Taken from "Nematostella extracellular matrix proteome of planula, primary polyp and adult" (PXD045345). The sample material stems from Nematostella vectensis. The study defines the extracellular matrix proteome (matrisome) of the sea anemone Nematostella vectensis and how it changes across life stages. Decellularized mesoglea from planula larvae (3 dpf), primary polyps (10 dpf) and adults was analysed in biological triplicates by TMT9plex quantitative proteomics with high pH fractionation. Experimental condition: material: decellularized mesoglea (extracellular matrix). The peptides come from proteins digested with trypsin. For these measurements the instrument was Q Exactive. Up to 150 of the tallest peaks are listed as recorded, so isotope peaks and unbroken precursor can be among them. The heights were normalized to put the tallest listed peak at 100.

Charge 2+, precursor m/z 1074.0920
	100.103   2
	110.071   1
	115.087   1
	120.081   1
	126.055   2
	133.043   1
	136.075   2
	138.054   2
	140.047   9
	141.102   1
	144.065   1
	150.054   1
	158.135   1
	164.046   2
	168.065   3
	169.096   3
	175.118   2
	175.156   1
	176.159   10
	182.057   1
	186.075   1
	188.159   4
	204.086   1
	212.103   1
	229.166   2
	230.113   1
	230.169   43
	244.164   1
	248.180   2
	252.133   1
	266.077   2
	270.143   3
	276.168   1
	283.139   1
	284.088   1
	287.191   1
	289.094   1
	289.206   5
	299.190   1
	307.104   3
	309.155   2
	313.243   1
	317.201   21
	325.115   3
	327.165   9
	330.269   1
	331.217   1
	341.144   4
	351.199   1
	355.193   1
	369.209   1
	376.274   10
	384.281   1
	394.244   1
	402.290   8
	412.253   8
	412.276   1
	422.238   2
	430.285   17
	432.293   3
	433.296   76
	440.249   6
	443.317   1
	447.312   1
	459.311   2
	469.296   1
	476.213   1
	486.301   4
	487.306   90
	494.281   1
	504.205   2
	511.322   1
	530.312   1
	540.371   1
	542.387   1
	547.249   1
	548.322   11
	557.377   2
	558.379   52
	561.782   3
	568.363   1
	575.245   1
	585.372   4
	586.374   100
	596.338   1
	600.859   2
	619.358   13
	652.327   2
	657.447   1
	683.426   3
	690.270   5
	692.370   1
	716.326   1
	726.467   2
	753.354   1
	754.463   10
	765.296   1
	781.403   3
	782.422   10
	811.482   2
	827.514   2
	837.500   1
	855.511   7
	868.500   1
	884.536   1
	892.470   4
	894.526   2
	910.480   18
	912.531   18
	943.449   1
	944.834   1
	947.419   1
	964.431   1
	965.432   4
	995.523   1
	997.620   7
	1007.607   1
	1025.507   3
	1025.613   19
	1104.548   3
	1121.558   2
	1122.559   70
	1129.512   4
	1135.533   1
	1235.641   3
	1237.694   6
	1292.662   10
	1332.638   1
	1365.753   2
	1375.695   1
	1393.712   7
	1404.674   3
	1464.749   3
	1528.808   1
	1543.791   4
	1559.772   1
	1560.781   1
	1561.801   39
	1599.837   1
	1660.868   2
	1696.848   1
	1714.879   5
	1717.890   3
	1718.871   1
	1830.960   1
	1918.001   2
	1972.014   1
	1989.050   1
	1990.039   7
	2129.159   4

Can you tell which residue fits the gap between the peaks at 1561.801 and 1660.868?
A residue mass of 99.068, that of valine (V), matches the observed gap of 99.067.

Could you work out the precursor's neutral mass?
Subtract 1.00728 from the m/z and multiply the result by 2: 2146.169 Da.

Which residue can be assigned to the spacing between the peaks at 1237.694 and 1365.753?
It works out to 128.059, which fits glutamine (Q) (residue mass 128.059).

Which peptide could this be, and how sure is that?
* [+229.1629]-SLGVPATGIPDQYADGK[+229.1629] (0.99)

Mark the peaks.
y1 376.274 | y2 433.296 | y3 548.322 | y4 619.358 | y5 782.422 | y6 910.480 | y7 1025.507 | y8 1122.559 | y8²⁺ 561.782 | y9 1235.641 | y10 1292.662 | y11 1393.712 | y12 1464.749 | y13 1561.801 | y13²⁺ 781.403 | y14 1660.868 | y15 1717.890 | y16 1830.960 | b1 317.201 | b2 430.285 | b3 487.306 | b4 586.374 | b5 683.426 | b6 754.463 | b7 855.511 | b8 912.531 | b9 1025.613 | b11 1237.694 | b12 1365.753 | b13 1528.808 | b15 1714.879 | y3-H2O 530.312 | y6-H2O 892.470 | y8-H2O 1104.548 | y11-H2O 1375.695 | y13-H2O 1543.791 | b2-H2O 412.276 | b3-H2O 469.296 | b4-H2O 568.363 | b7-H2O 837.500 | b8-H2O 894.526 | b9-H2O 1007.607 | a1 289.206 | a2 402.290 | a3 459.311 | a4 558.379 | a6 726.467 | a7 827.514 | a8 884.536 | a9 997.620 | internal-PA-CO 141.102 | internal-PA 169.096 | internal-ATG-H2O 212.103 | internal-ATG 230.113 | internal-PAT-H2O 252.133 | internal-PAT 270.143 | internal-PATG 327.165 | internal-PDQ 341.144 | internal-VPAT 369.209 | internal-PATGI 440.249 | internal-PDQY 504.205 | internal-PDQYA 575.245 | internal-PDQYAD 690.270 | immonium Y 136.075 | tag ion 230.169

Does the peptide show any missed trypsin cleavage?
Missed sites: 0.

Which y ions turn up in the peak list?
y1, y2, y3, y4, y5, y6, y7, y8, y9, y10, y11, y12, y13, y14, y15 and y16.